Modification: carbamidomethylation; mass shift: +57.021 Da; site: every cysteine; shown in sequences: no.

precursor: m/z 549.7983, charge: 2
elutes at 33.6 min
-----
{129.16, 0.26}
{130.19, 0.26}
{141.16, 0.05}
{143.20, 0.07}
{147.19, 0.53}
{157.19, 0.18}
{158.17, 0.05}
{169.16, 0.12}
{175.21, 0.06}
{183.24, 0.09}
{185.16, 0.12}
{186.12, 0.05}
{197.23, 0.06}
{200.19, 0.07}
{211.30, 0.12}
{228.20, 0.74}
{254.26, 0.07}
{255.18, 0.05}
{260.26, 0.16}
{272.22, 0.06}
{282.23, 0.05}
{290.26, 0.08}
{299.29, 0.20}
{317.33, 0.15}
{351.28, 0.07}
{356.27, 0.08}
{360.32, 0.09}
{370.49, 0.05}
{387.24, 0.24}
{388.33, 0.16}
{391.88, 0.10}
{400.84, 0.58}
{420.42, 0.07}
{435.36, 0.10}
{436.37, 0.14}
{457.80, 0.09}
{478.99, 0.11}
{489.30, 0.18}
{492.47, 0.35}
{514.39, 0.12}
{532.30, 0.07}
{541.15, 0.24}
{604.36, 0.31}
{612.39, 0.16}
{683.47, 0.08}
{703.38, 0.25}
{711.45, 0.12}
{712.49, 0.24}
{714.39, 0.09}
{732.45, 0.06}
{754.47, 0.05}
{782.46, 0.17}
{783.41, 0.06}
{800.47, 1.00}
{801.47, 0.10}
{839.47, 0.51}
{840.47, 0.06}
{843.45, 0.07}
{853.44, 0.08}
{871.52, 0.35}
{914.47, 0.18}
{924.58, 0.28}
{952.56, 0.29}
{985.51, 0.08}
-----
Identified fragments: y1 (147.19); b8 (839.47); y9 2+ (492.47); b9 (952.56); a9 (924.58); y1-H2O (129.16); b3 (387.24); prec-H2O 2+ (541.15); y7 (712.49); y3-H2O (299.29); b7 (782.46); y4 (388.33); b5 (612.39); y2 (260.26); y3 (317.33); b6 (711.45); b7 2+ (391.88); b2-H2O (254.26); b2 (272.22); b8 isotope (840.47); b7 isotope (783.41); a7 (754.47)
ID: DRDPQVAGIK
How sure: 0.99
Competing matches: n/a
Bonds covered: 8 of 9 | Neutral mass: 1097.582 Da | Stretches of unproven order: P4-Q5

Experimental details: Sample source (organism): Salmonella phage SPN3US. Sample conditions: material: cells; medium: M9CA medium with glucose. The sample was digested using trypsin. Note that the instrument was Orbitrap Fusion Lumos. MS2 resolution: low (0.5 m/z tolerance).